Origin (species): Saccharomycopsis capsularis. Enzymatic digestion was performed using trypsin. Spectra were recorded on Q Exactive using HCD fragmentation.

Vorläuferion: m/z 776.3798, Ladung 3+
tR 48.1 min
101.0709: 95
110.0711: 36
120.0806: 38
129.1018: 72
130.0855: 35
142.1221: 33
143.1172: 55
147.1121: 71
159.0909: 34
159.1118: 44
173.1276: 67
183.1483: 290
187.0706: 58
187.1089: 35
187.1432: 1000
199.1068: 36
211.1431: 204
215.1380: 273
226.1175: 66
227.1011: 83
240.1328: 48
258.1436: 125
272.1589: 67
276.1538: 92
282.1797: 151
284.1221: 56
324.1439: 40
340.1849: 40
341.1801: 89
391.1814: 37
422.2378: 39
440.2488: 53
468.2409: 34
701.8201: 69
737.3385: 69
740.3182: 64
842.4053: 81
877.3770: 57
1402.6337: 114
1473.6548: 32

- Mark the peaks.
  147.1121  y(1) +K
276.1538  y(2) +E
391.1814  y(3) +D
740.3182  y(5) +WY
877.3770  y(6) +H
1402.6337  y(10)
701.8201  y(10)++
737.3385  y(11)++ +A
842.4053  y(13)++ +PI
215.1380  b(2) +TL
272.1589  b(3) +G
129.1018  y(1)-H2O
130.0855  y(1)-NH3
258.1436  y(2)-H2O
341.1801  b(4)-H2O
440.2488  b(5)-H2O
187.1432  a(2)
183.1483  int PI-CO
187.0706  int GE
199.1068  int EP-CO
211.1431  int PI
227.1011  int EP
282.1797  int PIA
284.1221  int GEP
324.1439  int WH
340.1849  int EPI
110.0711  immonium H
159.0909  immonium W

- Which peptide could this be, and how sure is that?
  TLGSVGEPIAPELWHWYDEK (near certain, 99%)

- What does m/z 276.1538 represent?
  mz=276.1538; ion=y(2); description=the last 2 residues (EK), charge 1+

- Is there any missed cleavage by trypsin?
  The peptide contains none.